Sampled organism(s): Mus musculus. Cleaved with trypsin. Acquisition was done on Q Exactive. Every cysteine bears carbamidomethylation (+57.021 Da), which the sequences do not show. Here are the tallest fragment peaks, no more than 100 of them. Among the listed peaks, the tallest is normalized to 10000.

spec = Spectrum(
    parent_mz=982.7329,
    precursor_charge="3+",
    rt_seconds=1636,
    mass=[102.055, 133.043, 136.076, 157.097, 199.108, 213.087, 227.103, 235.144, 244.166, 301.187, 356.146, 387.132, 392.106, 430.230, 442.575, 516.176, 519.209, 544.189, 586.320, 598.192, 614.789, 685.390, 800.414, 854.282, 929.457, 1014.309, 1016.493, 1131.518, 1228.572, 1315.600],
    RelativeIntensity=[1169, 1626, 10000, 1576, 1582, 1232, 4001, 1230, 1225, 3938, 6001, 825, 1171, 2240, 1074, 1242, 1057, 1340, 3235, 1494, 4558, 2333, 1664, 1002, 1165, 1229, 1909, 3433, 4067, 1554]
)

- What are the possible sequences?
    EGECCAFCPEEYVSPN(+0.98)SEDVGVEGPK	99%

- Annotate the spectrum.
  244.166,y2
301.187,y3
430.230,y4
586.320,y6
685.390,y7
800.414,y8
929.457,y9
1016.493,y10
1131.518,y11
1228.572,y12
614.789,y12++
1315.600,y13
854.282,b7
1014.309,b8
102.055,a1
157.097,internal VG
199.108,internal PE-CO
213.087,internal PN(+0.98)
227.103,internal PE
356.146,internal PEE
387.132,internal CPE
392.106,internal CCA
516.176,internal CPEE
519.209,internal PEEY
544.189,internal PN(+0.98)SED
133.043,immonium C(cam)
136.076,immonium Y

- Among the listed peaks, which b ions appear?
  b7 and b8.

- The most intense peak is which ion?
  What appears at m/z 136.076 is immonium Y, namely the immonium ion of tyrosine.